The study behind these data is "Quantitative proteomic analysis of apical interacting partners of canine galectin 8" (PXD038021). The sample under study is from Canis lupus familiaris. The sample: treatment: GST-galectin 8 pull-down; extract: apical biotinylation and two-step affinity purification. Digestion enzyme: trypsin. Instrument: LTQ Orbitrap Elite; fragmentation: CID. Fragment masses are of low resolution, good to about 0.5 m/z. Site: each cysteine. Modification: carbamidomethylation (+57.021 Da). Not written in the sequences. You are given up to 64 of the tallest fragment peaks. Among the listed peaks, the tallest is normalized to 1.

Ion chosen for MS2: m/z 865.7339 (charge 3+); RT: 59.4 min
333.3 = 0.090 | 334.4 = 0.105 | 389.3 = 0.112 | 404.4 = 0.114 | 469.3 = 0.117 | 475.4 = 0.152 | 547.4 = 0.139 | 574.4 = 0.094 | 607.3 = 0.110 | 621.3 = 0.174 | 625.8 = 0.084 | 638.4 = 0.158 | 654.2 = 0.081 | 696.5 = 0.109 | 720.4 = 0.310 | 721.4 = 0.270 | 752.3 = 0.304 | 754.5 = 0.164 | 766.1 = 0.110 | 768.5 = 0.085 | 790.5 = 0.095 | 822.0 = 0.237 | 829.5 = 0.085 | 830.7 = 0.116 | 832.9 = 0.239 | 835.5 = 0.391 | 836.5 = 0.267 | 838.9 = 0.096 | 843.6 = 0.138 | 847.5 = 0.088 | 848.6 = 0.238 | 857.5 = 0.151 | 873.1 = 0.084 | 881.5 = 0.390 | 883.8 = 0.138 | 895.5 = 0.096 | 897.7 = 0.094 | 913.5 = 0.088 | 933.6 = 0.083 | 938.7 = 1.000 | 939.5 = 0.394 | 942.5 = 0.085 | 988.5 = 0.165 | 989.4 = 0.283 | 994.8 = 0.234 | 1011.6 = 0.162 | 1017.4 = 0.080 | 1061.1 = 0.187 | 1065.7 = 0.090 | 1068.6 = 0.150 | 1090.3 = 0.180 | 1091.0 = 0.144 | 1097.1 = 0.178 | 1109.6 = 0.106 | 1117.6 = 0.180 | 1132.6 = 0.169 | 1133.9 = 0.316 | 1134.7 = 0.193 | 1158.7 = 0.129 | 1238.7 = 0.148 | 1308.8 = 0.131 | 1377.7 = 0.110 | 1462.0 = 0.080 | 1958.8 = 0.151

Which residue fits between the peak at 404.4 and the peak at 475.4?
Delta = 71.0; match: alanine (A) (residue mass 71.0).

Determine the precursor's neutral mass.
Applying (m/z − 1.00728) × 3 yields 2594.180 Da.

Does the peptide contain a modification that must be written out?
None.

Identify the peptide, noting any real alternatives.
DDVSGFVDPGQAVQDAQDLYAAGEK
Confidence: firm, 99%
Other contenders: none

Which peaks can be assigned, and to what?
333.3: y3, 404.4: y4, 475.4: y5, 621.3: b6, 638.4: y6, 720.4: b7, 766.1: b15++, 832.9: y16++, 835.5: b8, 836.5: b8 M+1, 848.6: y8-H2O, 938.7: y18++, 1061.1: b20++, 1065.7: y10, 1090.3: y21++, 1117.6: b11, 1133.9: y22++, 1308.8: y12, 1462.0: y14-NH3

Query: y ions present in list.
y3, y4, y5, y6, y10, y12, y16, y18, y21 and y22.

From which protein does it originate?
Annexin (A0A8C0SB59), residues 572 to 596; it is shared, with other genes numbering 17.

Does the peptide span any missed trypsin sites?
It has none.

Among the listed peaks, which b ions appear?
b6, b7, b8, b11, b15 and b20.